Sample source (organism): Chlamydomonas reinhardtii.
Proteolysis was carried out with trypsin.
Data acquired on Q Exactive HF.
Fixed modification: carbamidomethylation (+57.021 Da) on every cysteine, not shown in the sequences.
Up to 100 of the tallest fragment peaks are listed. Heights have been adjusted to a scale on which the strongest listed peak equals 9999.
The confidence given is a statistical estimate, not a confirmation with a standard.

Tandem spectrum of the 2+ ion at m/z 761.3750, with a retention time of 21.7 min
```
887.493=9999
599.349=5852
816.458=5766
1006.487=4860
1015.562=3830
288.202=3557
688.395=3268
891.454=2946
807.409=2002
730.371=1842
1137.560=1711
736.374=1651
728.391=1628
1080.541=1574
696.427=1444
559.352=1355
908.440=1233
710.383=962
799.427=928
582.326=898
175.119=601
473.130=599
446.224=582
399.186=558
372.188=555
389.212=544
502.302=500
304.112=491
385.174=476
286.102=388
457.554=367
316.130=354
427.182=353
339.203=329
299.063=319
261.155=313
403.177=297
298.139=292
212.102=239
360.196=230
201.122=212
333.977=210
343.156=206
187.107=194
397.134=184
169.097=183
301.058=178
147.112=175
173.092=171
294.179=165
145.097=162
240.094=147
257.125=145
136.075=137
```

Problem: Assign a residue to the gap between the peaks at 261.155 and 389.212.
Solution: A difference of 128.057 is observed; it matches glutamine (Q), residue mass 128.059.

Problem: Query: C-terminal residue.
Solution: K (lysine).

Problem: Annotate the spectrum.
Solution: y1 +K at 147.112 | y2 +N at 261.155 | y3 +Q at 389.212 | y4 +I at 502.302 | y5 +P at 599.349 | y6 +E at 728.391 | y7 +Y at 891.454 | y7^2+ at 446.224 | y8 +D at 1006.487 | b2 +VS at 187.107 | b4 +ES at 403.177 | y3-NH3 at 372.188 | y5-NH3 at 582.326 | y6-H2O at 710.383 | b2-H2O at 169.097 | b3-H2O at 298.139 | b4-H2O at 385.174 | internal SES-H2O at 286.102 | internal SES at 304.112 | internal PIQ at 339.203 | imm Y at 136.075

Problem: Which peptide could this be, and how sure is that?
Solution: VSESLDYEPIQNK (very strong)

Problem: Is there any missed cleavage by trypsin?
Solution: None.

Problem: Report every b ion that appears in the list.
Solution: b2 and b4.

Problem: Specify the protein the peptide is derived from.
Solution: Chloride channel protein (CHLRE_17g729450v5, A0A2K3CQV9), residues 55 to 67.